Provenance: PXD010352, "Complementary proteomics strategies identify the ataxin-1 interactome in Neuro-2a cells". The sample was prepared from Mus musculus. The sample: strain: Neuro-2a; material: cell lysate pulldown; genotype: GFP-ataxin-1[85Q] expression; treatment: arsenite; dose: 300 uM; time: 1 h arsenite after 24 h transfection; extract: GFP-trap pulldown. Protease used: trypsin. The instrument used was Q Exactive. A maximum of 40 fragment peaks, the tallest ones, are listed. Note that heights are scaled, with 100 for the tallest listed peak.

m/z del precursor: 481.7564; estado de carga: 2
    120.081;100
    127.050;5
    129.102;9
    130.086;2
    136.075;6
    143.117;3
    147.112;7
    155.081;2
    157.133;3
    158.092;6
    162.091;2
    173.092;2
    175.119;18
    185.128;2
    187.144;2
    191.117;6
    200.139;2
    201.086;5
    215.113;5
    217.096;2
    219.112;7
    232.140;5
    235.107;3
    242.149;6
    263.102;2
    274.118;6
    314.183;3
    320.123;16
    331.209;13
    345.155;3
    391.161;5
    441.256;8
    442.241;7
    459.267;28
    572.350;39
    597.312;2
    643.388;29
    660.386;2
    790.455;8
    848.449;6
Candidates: {"AFGDLGNLR": "98%"}
Elemental formula: C42H67N13O13; Precursor mass error: +0.1 ppm; Share of listed intensity explained: 62%; Bond coverage: 4 of 8; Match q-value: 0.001; Protein match: SLIT and NTRK-like protein 5 (Slitrk5, Q810B7); Residues: 452-460; Taxon: Mus musculus; Residues the ladder does not order: A1-F2, G3-D4, G6-L8
Assigned peaks: Imm-F (120.081); y1-NH3 (158.092); y1 (175.119); a2 (191.117); b2 (219.112); int FGD (320.123); b4 (391.161); y4-H2O (441.256); y4-NH3 (442.241); y4 (459.267); y5 (572.350)